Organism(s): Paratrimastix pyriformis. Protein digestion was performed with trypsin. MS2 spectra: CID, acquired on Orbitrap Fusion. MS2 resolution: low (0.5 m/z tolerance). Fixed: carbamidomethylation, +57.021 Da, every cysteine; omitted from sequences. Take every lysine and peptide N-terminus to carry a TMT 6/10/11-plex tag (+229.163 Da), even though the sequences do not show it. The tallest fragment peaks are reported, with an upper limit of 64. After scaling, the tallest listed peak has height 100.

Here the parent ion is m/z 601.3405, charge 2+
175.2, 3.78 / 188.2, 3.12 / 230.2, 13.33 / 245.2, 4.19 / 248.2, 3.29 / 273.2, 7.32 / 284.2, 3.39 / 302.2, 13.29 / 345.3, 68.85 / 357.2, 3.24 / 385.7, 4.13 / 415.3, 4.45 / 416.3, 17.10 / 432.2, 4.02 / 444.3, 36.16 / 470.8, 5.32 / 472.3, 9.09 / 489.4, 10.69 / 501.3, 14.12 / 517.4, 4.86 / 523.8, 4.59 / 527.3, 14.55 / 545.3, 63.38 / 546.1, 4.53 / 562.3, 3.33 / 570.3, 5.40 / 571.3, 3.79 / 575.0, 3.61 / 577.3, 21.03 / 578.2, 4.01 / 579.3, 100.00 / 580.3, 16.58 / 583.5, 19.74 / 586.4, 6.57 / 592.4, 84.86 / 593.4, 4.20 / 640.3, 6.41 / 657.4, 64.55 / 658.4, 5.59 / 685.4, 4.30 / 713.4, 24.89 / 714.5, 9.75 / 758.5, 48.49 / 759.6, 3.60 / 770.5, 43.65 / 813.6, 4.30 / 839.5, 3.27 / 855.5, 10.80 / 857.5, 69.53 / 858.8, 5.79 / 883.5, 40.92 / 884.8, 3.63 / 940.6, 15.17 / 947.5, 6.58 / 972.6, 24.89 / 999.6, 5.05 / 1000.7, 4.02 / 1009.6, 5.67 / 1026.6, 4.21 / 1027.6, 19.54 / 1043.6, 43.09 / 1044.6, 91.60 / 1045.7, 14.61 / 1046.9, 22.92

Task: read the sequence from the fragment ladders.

Precursor (2+) at m/z 601.3405: neutral mass 1200.666 Da.

y series | from C-terminus | start H2O + H+ (19.018):
y1 175.2: +156.2 = R
y? 432.2: +257.0 = a gap that fits A + W, or C(+57.02) + P, or E + Q, or R + T (order open)
y? 489.4: +57.2 = G
y? 657.4: +168.0 = a gap that fits A + P (order open)
y? 758.5: +101.1 = T
y? 857.5: +99.0 = V
The gap from the last y ion to the whole peptide (MH+) is 344.2, which corresponds to D with the terminal +229.16

Beginning at a proton (1.007), read the b ions from the N-terminus:
b1 345.3: +344.3 = D with the terminal +229.16
b2 444.3: +99.0 = V
b3 545.3: +101.0 = T
b5 713.4: +168.1 = a gap that fits A + P (order open)
b6 770.5: +57.1 = G
b7 883.5: +113.0 = L/I
b8 940.6: +57.1 = G
b9 1027.6: +87.0 = S
Difference between MH+ less water and the last b ion: 156.1 = R

Reading, N- to C-terminus: DVT<gap 168.1>GLGSR (unresolved stretches are given as masses). Any L could be I.

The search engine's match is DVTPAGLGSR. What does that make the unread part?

PA accounts for the 168.1 gap (calc. 168.090).
The whole peptide comes to 1200.667 Da, against 1200.666 measured.

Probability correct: 0.99
Peak assignments: 175.2 = y1 | 302.2 = y3-NH3 | 345.3 = b1 | 415.3 = y4-NH3 | 416.3 = a2 | 432.2 = y4 | 444.3 = b2 | 472.3 = y5-NH3 | 489.4 = y5 | 517.4 = a3 | 527.3 = b3-H2O | 545.3 = b3 | 546.1 = b3 iso1 | 592.4 = p-H2O^2 | 657.4 = y7 | 658.4 = y7 iso1 | 713.4 = b5 | 714.5 = b5 iso1 | 758.5 = y8 | 759.6 = y8 iso1 | 770.5 = b6 | 839.5 = y9-H2O | 857.5 = y9 | 883.5 = b7 | 940.6 = b8 | 999.6 = a9 | 1009.6 = b9-H2O | 1027.6 = b9